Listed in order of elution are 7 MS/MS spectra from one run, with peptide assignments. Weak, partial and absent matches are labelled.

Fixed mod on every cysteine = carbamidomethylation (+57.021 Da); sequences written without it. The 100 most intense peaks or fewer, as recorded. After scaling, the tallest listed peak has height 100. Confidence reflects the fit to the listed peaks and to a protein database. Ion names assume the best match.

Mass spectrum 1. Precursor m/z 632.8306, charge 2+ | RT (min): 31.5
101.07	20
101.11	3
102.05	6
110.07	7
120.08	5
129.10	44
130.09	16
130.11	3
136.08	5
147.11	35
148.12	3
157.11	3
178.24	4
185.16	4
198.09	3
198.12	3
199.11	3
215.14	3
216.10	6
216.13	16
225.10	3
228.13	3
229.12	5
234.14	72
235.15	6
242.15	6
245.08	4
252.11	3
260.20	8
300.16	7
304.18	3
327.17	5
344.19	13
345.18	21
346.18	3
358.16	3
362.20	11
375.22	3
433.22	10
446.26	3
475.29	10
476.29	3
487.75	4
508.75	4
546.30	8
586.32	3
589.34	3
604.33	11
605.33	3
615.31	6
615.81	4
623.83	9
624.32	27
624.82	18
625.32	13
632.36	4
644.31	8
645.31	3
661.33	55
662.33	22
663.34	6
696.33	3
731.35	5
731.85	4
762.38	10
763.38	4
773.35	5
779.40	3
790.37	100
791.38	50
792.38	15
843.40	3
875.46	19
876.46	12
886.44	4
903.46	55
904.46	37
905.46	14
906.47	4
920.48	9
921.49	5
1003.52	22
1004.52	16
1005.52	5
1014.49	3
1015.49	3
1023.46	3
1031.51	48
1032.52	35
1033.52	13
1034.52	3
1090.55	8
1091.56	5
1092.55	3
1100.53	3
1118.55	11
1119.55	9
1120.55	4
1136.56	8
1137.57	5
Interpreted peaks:
y1 147.11
y2 234.14
y3 362.20
y4 475.29
y5 604.33
b2 304.18
b3 433.22
b4 546.30
b5 661.33
b6 790.37
b7 903.46
b8 1031.51
b9 1118.55
y1-18 129.10
y1-17 130.09
y2-18 216.13
y3-18 344.19
y3-17 345.18
y5-18 586.32
y9-18 1090.55
b5-17 644.31
b6-17 773.35
b7-17 886.44
b8-17 1014.49
b9-18 1100.53
a6 762.38
a7 875.46
a8 1003.52
p-18^2 623.83
p-17^2 624.32
internal QS-18 198.09
internal QS 216.10
internal LD 229.12
internal LQ 242.15
internal DE 245.08
internal ELD 358.16
Imm-Q 101.07
Imm-K 101.11
Imm-E 102.05
Imm-F 120.08
y1-18 13C 130.11
y1 13C 148.12
y2 13C 235.15
y3-17 13C 346.18
y4 13C 476.29
y5 13C 605.33
p-17^2 13C 624.82
p-17^2 13C2 625.32
b5-17 13C 645.31
b5 13C 662.33
b5 13C2 663.34
a6 13C 763.38
b6 13C 791.38
b6 13C2 792.38
a7 13C 876.46
b7 13C 904.46
b7 13C2 905.46
b7 13C3 906.47
a8 13C 1004.52
a8 13C2 1005.52
b8-17 13C 1015.49
b8 13C 1032.52
b8 13C2 1033.52
b8 13C3 1034.52
y9-18 13C 1091.56
b9 13C 1119.55
b9 13C2 1120.55
Sequence: RFELDELQSK
Conf.: near certain, 99%
Other contenders: n/a
Chemical formula: C55H89N15O19
Theoretical neutral mass: 1263.6459 Da
Measured neutral mass: 1263.647 Da

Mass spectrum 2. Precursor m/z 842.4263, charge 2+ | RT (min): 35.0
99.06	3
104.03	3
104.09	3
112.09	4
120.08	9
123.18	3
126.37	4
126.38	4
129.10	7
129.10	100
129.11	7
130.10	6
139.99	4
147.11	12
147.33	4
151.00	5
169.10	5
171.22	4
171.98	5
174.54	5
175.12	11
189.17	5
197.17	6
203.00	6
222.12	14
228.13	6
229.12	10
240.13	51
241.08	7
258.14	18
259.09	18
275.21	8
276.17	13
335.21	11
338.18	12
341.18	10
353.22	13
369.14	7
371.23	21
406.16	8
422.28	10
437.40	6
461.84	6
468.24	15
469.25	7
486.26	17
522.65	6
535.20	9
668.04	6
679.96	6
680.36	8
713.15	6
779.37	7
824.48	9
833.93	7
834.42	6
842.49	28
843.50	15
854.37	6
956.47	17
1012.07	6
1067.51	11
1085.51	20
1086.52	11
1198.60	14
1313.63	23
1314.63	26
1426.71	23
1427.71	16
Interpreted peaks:
y1 147.11
y2 275.21
y3 422.28
y5 680.36
y7 956.47
y8 1085.51
y9 1198.60
y10 1313.63
y11 1426.71
b2 258.14
b3 371.23
b4 486.26
y1-18 129.10
y8-18 1067.51
b2-18 240.13
b3-18 353.22
b4-18 468.24
internal LD 229.12
internal EE-18 241.08
internal EE 259.09
internal FK 276.17
internal EFE 406.16
internal EFEE 535.20
Imm-F 120.08
y1-18 13C 130.10
b4-18 13C 469.25
y8 13C 1086.52
y10 13C 1314.63
y11 13C 1427.71
Sequence: EKLDIEFEEEFKK
Conf.: near certain, 99%
Other contenders: n/a
Chemical formula: C77H118N16O26
Theoretical neutral mass: 1682.8403 Da
Measured neutral mass: 1682.838 Da

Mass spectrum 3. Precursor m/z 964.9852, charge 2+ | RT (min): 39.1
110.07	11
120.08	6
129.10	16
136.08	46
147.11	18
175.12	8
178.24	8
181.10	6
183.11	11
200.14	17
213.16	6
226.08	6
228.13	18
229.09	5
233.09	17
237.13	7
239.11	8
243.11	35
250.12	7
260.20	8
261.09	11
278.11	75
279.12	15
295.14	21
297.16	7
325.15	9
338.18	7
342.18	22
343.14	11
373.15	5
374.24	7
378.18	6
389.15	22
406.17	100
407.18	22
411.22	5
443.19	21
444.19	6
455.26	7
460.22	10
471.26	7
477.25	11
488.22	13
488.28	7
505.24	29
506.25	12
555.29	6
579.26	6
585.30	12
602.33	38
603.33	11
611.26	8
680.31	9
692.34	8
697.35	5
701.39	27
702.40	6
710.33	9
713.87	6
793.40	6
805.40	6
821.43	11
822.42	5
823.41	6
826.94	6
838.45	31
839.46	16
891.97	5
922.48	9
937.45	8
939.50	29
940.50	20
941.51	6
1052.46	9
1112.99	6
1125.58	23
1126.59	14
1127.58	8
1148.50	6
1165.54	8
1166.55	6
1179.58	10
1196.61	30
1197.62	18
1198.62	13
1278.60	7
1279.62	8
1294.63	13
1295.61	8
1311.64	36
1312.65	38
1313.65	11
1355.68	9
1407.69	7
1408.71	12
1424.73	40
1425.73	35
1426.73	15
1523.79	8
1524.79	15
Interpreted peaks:
y1 147.11
y2 260.20
y3 374.24
y4 488.28
y5 602.33
y6 701.39
y7 838.45
y8 939.50
y9 1125.58
y10 1196.61
y11 1311.64
y12 1424.73
y13 1523.79
b2 278.11
b3 406.17
b4 505.24
y1-18 129.10
y4-17 471.26
y5-17 585.30
y7-17 821.43
y11-17 1294.63
y12-17 1407.69
b2-17 261.09
b3-17 389.15
b4-17 488.22
a2 250.12
a3 378.18
a4 477.25
internal QV-28 200.14
internal VI 213.16
internal QV 228.13
internal NN 229.09
internal HV 237.13
internal TH 239.11
internal NQ 243.11
internal THV 338.18
internal NQV 342.18
internal NNN 343.14
internal DAW 373.15
Imm-H 110.07
Imm-Y 136.08
b2 13C 279.12
b3 13C 407.18
b4 13C 506.25
y5 13C 603.33
y6 13C 702.40
y7-17 13C 822.42
y7 13C 839.46
y8 13C 940.50
y8 13C2 941.51
y9 13C 1126.59
y10 13C 1197.62
y10 13C2 1198.62
y11 13C 1312.65
y11 13C2 1313.65
y12 13C 1425.73
y12 13C2 1426.73
y13 13C 1524.79
Sequence: YNQVIDAWTHVNNNLK
Conf.: near certain, 99%
Other contenders: n/a
Chemical formula: C86H129N25O26
Theoretical neutral mass: 1927.9541 Da
Measured neutral mass: 1927.956 Da

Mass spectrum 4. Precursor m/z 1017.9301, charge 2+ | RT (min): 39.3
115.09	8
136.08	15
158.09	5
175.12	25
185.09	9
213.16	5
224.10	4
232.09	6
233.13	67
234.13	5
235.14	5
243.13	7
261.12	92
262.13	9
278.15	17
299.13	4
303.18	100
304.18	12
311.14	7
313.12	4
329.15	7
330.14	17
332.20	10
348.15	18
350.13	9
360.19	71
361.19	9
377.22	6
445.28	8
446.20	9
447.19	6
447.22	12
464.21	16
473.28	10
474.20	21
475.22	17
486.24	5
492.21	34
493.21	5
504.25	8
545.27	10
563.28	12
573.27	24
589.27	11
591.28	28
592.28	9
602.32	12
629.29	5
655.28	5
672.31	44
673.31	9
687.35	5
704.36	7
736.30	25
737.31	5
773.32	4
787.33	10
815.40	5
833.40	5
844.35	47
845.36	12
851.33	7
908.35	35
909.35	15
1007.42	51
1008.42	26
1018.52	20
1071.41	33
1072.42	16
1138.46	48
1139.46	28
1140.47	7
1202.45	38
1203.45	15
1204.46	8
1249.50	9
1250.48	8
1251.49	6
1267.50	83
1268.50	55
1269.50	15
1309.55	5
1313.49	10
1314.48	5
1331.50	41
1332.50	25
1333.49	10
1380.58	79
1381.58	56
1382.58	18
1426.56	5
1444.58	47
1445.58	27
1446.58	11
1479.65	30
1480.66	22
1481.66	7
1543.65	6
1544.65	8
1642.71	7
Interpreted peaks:
y1 175.12
y3 303.18
y5 475.22
y6 589.27
y7 736.30
y8 851.33
y9 908.35
y10 1071.41
y11 1202.45
y12 1331.50
y13 1444.58
y14 1543.65
b3 232.09
b4 329.15
b5 492.21
b6 591.28
b7 704.36
b8 833.40
y1-17 158.09
y7-64 672.31
y8-64 787.33
y9-64 844.35
y10-64 1007.42
y11-64 1138.46
y12-64 1267.50
y12-18 1313.49
y13-64 1380.58
y13-18 1426.56
y14-64 1479.65
y15-64 1642.71
b4-18 311.14
b5-18 474.20
b6-18 573.27
b8-18 815.40
a5 464.21
a6 563.28
internal SPY-18 330.14
internal SPY 348.15
internal PYV 360.19
internal SPYV 447.22
internal PYVI 473.28
internal PYVIE 602.32
Imm-Y 136.08
y3 13C 304.18
internal PYV 13C 361.19
b5 13C 493.21
b6 13C 592.28
y7-64 13C 673.31
y7 13C 737.31
y9-64 13C 845.36
y9 13C 909.35
y10-64 13C 1008.42
y10 13C 1072.42
y11-64 13C 1139.46
y11-64 13C2 1140.47
y11 13C 1203.45
y11 13C2 1204.46
y12-64 13C 1268.50
y12-64 13C2 1269.50
y12 13C 1332.50
y13-64 13C 1381.58
y13-64 13C2 1382.58
y13 13C 1445.58
y13 13C2 1446.58
y14-64 13C 1480.66
y14-64 13C2 1481.66
y14 13C 1544.65
Sequence: SGSPYVIEMYGDM[+15.9949]NGDGAR
Conf.: near certain, 99%
Other contenders: n/a
Chemical formula: C84H127N23O32S2
Theoretical neutral mass: 2033.8459 Da
Measured neutral mass: 2033.846 Da

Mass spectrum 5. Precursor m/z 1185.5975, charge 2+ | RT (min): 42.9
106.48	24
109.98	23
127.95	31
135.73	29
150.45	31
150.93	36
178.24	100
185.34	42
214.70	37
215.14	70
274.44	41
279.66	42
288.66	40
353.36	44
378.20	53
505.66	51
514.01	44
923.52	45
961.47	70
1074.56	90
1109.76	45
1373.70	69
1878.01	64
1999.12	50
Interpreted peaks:
y4 378.20
y10 961.47
y11 1074.56
y14 1373.70
b2 215.14
Sequence: ITINPASDNAADIINANGNIGSSK
Conf.: toss-up, 60%
Other contenders: n/a
Measured neutral mass: 2369.180 Da

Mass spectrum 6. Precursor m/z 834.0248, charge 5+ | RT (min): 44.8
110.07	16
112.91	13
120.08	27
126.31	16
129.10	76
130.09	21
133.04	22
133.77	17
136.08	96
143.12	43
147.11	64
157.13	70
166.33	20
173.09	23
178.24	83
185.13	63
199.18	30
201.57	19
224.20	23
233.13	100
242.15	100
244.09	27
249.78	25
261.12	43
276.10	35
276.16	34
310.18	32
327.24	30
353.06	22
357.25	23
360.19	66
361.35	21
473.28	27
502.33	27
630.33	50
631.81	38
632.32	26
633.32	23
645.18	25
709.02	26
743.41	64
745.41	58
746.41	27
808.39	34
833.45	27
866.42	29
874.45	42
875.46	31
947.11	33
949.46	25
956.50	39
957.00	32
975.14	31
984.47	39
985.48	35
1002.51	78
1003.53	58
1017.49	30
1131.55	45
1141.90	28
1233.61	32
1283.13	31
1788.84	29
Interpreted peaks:
y1 147.11
y2 276.16
y4 502.33
y6 745.41
y7 874.45
y9 1002.51
y10 1131.55
y26^3 984.47
y30^3 1141.90
b2 185.13
b3 242.15
b6 630.33
b7 743.41
b9 1003.53
y1-18 129.10
y1-17 130.09
a2 157.13
internal M[+15.9949]I-28 233.13
internal EN 244.09
internal M[+15.9949]I 261.12
internal QM[+15.9949] 276.10
internal PYV 360.19
internal IPYV 473.28
Imm-H 110.07
Imm-C(cam) 133.04
Imm-Y 136.08
y6 13C 746.41
Sequence: ALGIQM[+15.9949]IPYVLICDGKGNIVYKHNGYTEGAENELIEK
Conf.: very likely, 90%
Other contenders: n/a
Chemical formula: C185H293N47O58S2
Theoretical neutral mass: 4165.0864 Da
Measured neutral mass: 4165.088 Da

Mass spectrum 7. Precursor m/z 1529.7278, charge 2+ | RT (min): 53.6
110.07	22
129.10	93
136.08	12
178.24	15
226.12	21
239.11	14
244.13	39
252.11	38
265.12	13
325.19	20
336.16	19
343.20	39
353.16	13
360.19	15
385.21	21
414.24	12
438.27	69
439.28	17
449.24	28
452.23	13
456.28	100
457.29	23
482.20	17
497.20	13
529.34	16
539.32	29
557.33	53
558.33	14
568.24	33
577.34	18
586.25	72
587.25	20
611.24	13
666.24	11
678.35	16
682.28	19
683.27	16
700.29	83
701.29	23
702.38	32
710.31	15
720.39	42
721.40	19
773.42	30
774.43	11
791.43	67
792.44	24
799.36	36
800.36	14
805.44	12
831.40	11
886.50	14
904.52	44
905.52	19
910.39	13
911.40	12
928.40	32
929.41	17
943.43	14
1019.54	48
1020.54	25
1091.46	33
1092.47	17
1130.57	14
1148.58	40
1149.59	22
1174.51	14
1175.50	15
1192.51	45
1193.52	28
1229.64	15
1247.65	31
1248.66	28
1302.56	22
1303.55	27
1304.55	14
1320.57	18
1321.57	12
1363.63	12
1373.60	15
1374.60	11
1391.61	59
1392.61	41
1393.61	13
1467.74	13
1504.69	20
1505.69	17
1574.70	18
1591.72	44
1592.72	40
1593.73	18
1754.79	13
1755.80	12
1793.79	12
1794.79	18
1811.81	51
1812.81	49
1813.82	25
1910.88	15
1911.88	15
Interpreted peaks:
y5 586.25
y6 700.29
y7 799.36
y8 928.40
y9 1091.46
y10 1192.51
y11 1320.57
y12 1391.61
y13 1504.69
y14 1591.72
y15 1754.79
y16 1811.81
y17 1910.88
b3 343.20
b4 456.28
b5 557.33
b6 720.39
b7 791.43
b8 904.52
b9 1019.54
b10 1148.58
b11 1247.65
b13 1467.74
y5-18 568.24
y6-18 682.28
y6-17 683.27
y8-18 910.39
y10-18 1174.51
y10-17 1175.50
y11-18 1302.56
y11-17 1303.55
y12-18 1373.60
y14-17 1574.70
y16-18 1793.79
y16-17 1794.79
b3-18 325.19
b4-18 438.27
b5-18 539.32
b6-18 702.38
b7-18 773.42
b8-18 886.50
b11-18 1229.64
a5 529.34
internal HT 239.11
internal DK 244.13
internal NH 252.11
internal TY 265.12
internal TYA 336.16
internal NHT 353.16
internal IAQT 414.24
internal LTYA 449.24
internal VNHT 452.23
internal NHTE 482.20
internal HTEE 497.20
Imm-H 110.07
Imm-Y 136.08
b4-18 13C 439.28
b4 13C 457.29
b5 13C 558.33
y5 13C 587.25
y6 13C 701.29
b6 13C 721.40
b7-18 13C 774.43
b7 13C 792.44
y7 13C 800.36
b8 13C 905.52
y8-18 13C 911.40
y8 13C 929.41
b9 13C 1020.54
y9 13C 1092.47
b10 13C 1149.59
y10 13C 1193.52
b11 13C 1248.66
y11-17 13C 1304.55
y11 13C 1321.57
y12-18 13C 1374.60
y12 13C 1392.61
y12 13C2 1393.61
y13 13C 1505.69
y14 13C 1592.72
y14 13C2 1593.73
y15 13C 1755.80
y16 13C 1812.81
y16 13C2 1813.82
y17 13C 1911.88
Sequence: VDKLTYALDEVGYSIAQTYEVNHTEEA
Conf.: near certain, 98%
Other contenders: n/a
Chemical formula: C135H204N32O49
Theoretical neutral mass: 3057.4455 Da
Measured neutral mass: 3057.441 Da

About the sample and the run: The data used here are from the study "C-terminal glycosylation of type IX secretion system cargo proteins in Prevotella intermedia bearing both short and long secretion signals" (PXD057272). The sample material stems from Prevotella intermedia ATCC 25611 = DSM 20706. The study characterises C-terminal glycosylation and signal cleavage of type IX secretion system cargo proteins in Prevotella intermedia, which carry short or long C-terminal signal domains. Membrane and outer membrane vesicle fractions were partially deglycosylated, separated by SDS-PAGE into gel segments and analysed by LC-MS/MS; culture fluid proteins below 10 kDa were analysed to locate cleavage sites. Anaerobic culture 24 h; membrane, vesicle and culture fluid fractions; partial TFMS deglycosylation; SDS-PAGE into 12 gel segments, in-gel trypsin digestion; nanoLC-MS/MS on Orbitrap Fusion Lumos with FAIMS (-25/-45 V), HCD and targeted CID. The sample: strain: ATCC 25611; medium: brain-heart infusion and tryptic soy broth with hemin, vitamin K and cysteine; time: 24 h growth. The peptides come from proteins digested with trypsin. Recorded on Orbitrap Fusion Lumos.